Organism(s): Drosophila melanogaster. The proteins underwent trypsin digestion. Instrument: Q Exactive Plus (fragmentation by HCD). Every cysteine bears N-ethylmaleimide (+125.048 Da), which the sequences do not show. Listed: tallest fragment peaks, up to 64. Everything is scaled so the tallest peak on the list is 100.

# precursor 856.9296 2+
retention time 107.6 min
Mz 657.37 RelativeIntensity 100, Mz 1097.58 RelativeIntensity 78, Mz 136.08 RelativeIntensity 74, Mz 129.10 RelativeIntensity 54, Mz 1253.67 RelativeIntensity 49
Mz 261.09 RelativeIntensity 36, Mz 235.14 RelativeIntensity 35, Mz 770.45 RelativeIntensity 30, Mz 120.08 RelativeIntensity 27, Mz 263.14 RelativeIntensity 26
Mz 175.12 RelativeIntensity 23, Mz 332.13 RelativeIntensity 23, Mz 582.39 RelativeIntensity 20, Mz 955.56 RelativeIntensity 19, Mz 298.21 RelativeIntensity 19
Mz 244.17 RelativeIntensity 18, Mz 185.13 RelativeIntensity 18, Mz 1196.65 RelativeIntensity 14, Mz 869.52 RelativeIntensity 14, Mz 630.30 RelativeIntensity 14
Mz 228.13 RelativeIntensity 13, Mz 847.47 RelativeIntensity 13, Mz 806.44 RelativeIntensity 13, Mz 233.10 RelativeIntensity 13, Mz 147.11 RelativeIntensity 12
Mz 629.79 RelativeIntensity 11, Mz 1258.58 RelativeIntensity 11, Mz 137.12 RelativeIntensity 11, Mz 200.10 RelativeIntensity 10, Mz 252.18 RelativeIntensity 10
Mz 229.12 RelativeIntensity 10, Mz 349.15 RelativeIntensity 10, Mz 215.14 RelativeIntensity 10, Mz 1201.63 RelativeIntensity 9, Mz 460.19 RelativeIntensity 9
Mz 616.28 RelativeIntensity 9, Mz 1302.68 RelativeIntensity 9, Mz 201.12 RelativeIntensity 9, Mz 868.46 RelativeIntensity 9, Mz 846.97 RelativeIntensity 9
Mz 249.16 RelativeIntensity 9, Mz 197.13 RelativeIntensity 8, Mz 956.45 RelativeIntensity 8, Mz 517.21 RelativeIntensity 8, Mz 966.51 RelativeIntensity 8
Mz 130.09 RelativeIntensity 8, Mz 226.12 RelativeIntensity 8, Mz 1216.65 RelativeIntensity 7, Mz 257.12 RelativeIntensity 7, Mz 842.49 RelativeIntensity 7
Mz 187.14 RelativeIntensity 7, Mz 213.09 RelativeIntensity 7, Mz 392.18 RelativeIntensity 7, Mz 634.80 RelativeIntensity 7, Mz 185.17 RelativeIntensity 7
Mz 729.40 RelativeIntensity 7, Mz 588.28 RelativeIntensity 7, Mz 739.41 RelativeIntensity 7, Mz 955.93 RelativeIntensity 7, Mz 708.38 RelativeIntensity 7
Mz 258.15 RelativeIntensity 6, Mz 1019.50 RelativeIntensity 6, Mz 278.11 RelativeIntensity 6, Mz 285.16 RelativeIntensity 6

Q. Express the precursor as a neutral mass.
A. A neutral mass of 1711.845 Da follows from (m/z − 1.00728) × 2.

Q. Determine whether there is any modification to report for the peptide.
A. No, there is none to report.

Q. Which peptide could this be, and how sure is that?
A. MEAQGVCVIPNASIR
Assignment confidence: 99%

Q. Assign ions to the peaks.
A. 657.37 -> y6+ | 1097.58 -> y9+ | 1253.67 -> y11+ | 261.09 -> b2+ | 770.45 -> y7+ | 175.12 -> y1+ | 332.13 -> b3+ | 1196.65 -> y10+ | 869.52 -> y8+ | 233.10 -> a2+ | 460.19 -> b4+ | 616.28 -> b6+ | 517.21 -> b5+ | 257.12 -> internal AQG | 588.28 -> a6+ | 285.16 -> internal QGV

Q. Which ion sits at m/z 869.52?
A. m/z 869.52 is due to y8+, that is, the last 8 residues (VIPNASIR), charge 1+.